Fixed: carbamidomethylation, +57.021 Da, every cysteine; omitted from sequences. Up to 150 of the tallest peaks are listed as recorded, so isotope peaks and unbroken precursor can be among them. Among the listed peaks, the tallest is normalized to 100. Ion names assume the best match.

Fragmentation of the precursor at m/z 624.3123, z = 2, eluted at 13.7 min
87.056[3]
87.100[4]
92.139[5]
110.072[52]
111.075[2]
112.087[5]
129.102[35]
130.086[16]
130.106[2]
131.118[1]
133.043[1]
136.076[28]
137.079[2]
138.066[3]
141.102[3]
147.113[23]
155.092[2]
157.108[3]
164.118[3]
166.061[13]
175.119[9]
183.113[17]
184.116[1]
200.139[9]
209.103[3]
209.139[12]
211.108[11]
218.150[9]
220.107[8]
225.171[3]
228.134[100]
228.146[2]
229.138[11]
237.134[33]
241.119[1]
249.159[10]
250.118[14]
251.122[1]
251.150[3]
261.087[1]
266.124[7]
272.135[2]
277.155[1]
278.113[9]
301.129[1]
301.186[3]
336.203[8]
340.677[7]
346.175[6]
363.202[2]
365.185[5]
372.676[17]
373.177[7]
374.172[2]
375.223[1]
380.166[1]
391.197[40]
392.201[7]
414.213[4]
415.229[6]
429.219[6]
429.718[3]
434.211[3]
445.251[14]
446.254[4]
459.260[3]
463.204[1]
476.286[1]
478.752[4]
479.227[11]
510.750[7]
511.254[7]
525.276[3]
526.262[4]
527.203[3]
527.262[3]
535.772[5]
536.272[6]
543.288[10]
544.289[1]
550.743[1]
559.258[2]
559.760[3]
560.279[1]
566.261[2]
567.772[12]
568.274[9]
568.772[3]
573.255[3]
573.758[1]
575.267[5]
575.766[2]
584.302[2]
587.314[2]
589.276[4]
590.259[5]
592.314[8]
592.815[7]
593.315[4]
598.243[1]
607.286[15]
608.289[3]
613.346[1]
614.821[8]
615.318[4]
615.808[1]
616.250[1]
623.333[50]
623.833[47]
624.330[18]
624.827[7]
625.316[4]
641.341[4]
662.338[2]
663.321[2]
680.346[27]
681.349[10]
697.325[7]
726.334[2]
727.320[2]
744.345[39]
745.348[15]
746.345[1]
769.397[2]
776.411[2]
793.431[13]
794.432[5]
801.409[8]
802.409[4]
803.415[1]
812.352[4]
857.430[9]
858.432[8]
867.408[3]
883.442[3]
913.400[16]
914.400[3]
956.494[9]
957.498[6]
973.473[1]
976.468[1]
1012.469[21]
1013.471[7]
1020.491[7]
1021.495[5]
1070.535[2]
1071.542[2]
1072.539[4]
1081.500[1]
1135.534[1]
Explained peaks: 147.113 y1; 218.150 y2; 365.185 y3; 479.227 y4; 607.286 y5; 744.345 y6; 372.676 y6(2+); 857.430 y7; 429.219 y7(2+); 1020.491 y8; 510.750 y8(2+); 567.772 y9(2+); 228.134 b2; 391.197 b3; 641.341 b5; 769.397 b6; 883.442 b7; 129.102 y1-H2O; 130.086 y1-NH3; 301.186 y3-CH4SO; 415.229 y4-CH4SO; 543.288 y5-CH4SO; 590.259 y5-NH3; 680.346 y6-CH4SO; 727.320 y6-NH3; 340.677 y6-CH4SO(2+); 793.431 y7-CH4SO; 956.494 y8-CH4SO; 478.752 y8-CH4SO(2+); 1070.535 y9-CH4SO; 535.772 y9-CH4SO(2+); 559.258 y9-NH3(2+); 211.108 b2-NH3; 374.172 b3-NH3; 1012.469 b8-H2O; 200.139 a2; 363.202 a3; 613.346 a5; 592.314 parent-CH4SO(2+); 249.159 internal YI-CO; 250.118 internal NY-CO; 251.150 internal IH; 266.124 internal HQ; 277.155 internal YI; 278.113 internal NY; 380.166 internal HQN; 414.213 internal YIH; 527.203 internal HQNM[Oxidation]; 87.056 imm. N; 110.072 imm. H; 136.076 imm. Y; 111.075 imm. H+i; 130.106 y1-H2O+i; 137.079 imm. Y+i; 229.138 b2+i; 251.122 internal NY-CO+i; 373.177 y6(2+)+i; 392.201 b3+i; 429.718 y7(2+)+i; 511.254 y8(2+)+i; 536.272 y9-CH4SO(2+)+i; 544.289 y5-CH4SO+i; 568.274 y9(2+)+i; 568.772 y9(2+)+2i; 592.815 parent-CH4SO(2+)+i; 593.315 parent-CH4SO(2+)+2i; 608.289 y5+i; 681.349 y6-CH4SO+i; 745.348 y6+i; 746.345 y6+2i; 794.432 y7-CH4SO+i; 858.432 y7+i; 957.498 y8-CH4SO+i; 1013.471 b8-H2O+i; 1021.495 y8+i; 1071.542 y9-CH4SO+i
Ranked matches:
1) INYIHQNM[Oxidation]AK (99%)
Mods: oxidation on M8 | Molecular formula: C54H86N16O16S | Intensity explained: 65% | Bonds covered: 9 of 9 | Protein's organism: Acetivibrio thermocellus | Precursor neutral mass: 1246.610 Da
Probable co-eluting peptide: VHVTDYSNASR (2+, m/z 624.80): 175.119 y1; 237.134 b2; 336.203 b3; 697.325 y6; 812.352 y7; 913.400 y8

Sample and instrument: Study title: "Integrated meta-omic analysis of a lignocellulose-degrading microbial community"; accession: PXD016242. Recorded for this sample: organism: SEM1b microbial consortium (Ruminiclostridium thermocellum, Coprothermobacter proteolyticus, Methanothermobacter thermautotrophicus and others); material: cells from culture; medium: spruce cellulose medium; time: 23 h. The protease here was trypsin. Measured on Q Exactive (HCD).